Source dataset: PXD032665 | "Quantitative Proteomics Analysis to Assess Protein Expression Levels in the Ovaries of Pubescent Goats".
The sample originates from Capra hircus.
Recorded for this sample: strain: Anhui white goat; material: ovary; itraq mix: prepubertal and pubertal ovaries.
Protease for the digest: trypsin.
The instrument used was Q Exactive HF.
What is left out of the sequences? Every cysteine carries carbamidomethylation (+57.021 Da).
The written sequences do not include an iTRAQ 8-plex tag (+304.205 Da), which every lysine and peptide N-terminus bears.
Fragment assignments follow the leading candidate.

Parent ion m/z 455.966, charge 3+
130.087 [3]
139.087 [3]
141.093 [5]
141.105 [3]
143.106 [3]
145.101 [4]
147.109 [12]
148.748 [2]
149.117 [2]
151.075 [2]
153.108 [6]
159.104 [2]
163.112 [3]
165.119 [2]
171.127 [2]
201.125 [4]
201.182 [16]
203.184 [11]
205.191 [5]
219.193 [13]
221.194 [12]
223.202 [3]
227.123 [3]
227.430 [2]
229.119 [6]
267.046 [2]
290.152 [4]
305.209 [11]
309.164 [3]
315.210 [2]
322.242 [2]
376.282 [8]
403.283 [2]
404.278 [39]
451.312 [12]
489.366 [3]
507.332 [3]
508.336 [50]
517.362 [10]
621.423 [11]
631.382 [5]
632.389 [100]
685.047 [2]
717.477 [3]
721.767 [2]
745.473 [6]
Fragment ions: 451.312 = y1 +K; 508.336 = y2 +G; 621.423 = y3 +L; 404.278 = b1 +V; 517.362 = b2 +L; 632.389 = b3 +D; 745.473 = b4 +I; 717.477 = y4-17; 376.282 = a1; 489.366 = a2; 229.119 = internal-LD; 305.209 = tag ion
Matches:
* VLDILGK | high
Mods: only the fixed ones
Theoretical neutral mass: 1364.8853 Da
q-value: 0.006
Stretches of unproven order: none